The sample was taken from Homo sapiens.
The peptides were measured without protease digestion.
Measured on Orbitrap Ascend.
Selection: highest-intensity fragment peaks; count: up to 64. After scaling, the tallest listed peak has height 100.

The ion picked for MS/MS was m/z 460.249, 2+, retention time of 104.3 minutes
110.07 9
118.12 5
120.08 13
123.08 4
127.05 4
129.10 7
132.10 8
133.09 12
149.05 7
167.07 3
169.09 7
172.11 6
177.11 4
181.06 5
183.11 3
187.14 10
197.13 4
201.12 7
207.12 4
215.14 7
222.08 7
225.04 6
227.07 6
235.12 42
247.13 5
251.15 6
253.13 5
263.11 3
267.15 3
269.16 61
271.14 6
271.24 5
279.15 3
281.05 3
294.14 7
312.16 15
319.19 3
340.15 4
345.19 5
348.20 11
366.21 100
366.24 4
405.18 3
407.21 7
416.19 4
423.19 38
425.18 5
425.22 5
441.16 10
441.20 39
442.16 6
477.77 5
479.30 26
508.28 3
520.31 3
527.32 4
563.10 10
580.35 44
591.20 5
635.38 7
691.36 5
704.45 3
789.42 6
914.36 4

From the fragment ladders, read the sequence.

From precursor m/z 460.249 and charge 2+, the neutral mass comes to 918.483 Da.

y fragments, read from the C-terminus, starting with one water and one proton (19.018):
y1 132.10: +113.08 = L/I
y2 269.16: +137.06 = H
y3 366.21: +97.05 = P
y4 479.30: +113.09 = L/I
y5 580.35: +101.05 = T
From the last y ion to the intact peptide (MH+): 339.14 = unidentified residues

The b series goes from the N-terminus, and its starting value is a proton (1.007):
b 227.07: +226.06 = unidentified residues
b 340.15: +113.08 = L/I
b 441.20: +101.05 = T

Result: [226.06 Da]LTLPHL, incomplete where a mass is shown. Read L as L or I.

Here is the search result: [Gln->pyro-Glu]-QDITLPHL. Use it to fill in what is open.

226.06 Da is [Gln->pyro-Glu]-QD, whose residues add up to 226.059.
Its calculated mass is 918.481 Da, and the precursor gives 918.483.

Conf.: 0.99
Fragment annotation:
366.21,y3
269.16,y2
580.35,y5
235.12,int(PH)
441.20,b4
423.19,b4-H2O
479.30,y4
312.16,a3
348.20,y3-H2O
187.14,int(IT-CO)
110.07,immonium H
132.10,y1
215.14,int(IT)
227.07,b2
251.15,y2-H2O
207.12,int(PH-CO)
340.15,b3
197.13,int(IT-H2O)